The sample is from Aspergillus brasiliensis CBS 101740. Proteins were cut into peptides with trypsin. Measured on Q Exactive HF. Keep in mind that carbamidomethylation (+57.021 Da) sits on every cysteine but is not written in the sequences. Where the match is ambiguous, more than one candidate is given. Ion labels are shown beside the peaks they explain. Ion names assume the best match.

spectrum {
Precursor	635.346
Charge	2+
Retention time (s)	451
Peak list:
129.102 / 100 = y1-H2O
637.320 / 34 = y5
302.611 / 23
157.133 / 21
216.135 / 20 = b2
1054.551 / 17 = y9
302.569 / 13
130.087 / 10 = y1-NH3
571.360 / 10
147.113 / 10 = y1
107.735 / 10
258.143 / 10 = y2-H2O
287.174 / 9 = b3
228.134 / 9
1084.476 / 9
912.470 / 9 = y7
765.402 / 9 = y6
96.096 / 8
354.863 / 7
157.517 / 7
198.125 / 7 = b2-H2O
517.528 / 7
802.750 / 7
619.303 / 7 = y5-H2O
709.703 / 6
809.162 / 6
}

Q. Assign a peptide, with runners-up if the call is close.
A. SKAAFKPTYEK (confidence 0.99)

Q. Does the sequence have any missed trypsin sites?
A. Cleavage did not occur after K2; the total is 1.

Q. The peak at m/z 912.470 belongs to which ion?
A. Peak at m/z 912.470, assigned y7: the last 7 residues (FKPTYEK), charge 1+.

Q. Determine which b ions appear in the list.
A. b2 and b3.

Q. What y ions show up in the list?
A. y1, y5, y6, y7 and y9.